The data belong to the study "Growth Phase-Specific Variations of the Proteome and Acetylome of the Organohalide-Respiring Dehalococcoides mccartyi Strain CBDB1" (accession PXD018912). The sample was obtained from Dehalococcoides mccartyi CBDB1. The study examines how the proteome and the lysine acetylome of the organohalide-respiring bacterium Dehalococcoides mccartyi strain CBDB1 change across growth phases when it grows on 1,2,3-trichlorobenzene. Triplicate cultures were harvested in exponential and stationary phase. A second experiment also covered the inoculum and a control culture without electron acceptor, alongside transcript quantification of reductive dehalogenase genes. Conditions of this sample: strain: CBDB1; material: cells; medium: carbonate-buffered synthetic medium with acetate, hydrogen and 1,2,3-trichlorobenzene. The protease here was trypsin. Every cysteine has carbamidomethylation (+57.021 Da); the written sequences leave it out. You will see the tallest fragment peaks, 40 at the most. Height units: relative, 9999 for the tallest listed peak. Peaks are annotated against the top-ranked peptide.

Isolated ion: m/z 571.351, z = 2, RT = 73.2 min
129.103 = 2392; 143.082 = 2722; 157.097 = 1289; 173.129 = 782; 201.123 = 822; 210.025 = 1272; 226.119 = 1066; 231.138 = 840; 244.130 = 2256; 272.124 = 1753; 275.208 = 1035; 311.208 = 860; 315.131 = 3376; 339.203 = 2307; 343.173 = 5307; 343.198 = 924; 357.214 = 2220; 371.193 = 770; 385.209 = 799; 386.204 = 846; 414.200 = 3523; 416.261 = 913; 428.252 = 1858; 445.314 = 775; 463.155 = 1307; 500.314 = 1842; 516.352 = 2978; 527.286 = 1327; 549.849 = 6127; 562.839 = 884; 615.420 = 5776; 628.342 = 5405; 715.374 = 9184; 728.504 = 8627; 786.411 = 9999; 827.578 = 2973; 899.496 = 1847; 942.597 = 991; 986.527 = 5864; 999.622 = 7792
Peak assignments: y2 (275.208), y4 (445.314), y5 (516.352), y6 (615.420), y7 (728.504), y8 (827.578), y9 (942.597), y10 (999.622), y10^2 (500.314), b1 (143.082), b3 (315.131), b4 (414.200), b5 (527.286), y1-H2O (129.103), a4 (386.204), p-NH3^2 (562.839), int GDV (272.124), int GDVI (385.209)
Candidates:
1. (carb)-VGDVIVAAVKK (high, 90%)
PTMs: carbamylation on the N-terminus
Molecular formula: C51H92N14O15
Calculated monoisotopic mass: 1140.6867 Da
Explained intensity: 44%
Bonds covered: 8 of 10
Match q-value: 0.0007
Protein: Large ribosomal subunit protein uL14 (rplN, Q3ZZL4)
Protein positions: 35-45
Organism: Dehalococcoides mccartyi
Precursor neutral mass: 1140.687 Da